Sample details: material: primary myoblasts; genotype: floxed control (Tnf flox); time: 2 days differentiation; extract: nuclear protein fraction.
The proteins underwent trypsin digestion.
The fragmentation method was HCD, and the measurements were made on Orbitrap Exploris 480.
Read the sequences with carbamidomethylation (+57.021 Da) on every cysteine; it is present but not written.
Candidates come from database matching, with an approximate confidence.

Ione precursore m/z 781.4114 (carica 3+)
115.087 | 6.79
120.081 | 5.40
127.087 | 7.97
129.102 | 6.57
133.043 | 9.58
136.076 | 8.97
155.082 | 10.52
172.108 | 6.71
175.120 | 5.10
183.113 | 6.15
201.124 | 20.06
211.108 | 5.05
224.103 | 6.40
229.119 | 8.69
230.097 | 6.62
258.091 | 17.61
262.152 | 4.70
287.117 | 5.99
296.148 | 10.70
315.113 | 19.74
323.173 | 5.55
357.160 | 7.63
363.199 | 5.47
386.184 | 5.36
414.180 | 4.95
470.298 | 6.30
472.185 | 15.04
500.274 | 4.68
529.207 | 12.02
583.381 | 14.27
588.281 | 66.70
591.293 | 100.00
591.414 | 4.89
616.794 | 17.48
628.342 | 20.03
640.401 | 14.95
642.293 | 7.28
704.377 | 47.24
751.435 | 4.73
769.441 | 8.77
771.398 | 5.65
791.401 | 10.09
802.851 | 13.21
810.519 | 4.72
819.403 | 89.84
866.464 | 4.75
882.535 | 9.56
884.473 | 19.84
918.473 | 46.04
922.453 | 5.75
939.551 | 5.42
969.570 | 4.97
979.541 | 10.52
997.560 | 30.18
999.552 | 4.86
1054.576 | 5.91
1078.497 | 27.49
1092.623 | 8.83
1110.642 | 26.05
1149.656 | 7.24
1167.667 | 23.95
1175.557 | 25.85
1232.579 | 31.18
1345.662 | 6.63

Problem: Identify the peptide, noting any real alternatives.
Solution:
1) EVEGLKDLLLGPCVDLPMTSR	high

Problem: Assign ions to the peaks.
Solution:
y1	175.120
y2	262.152
y3	363.199
y5	591.293
y5++	296.148
y6	704.377
y7	819.403
y8	918.473
y9	1078.497
y10	1175.557
y10++	588.281
y11	1232.579
y11++	616.794
y12	1345.662
b2	229.119
b8	884.473
b9	997.560
b10	1110.642
b11	1167.667
b2-H2O	211.108
b8-H2O	866.464
b9-H2O	979.541
b10-H2O	1092.623
b11-H2O	1149.656
a2	201.124
a9	969.570
int. GP-CO	127.087
int. GP	155.082
int. PC-CO	230.097
int. PC	258.091
int. GPC	315.113
int. PCV	357.160
int. GPCV	414.180
int. LKDL	470.298
int. PCVD	472.185
imm(C(cam))	133.043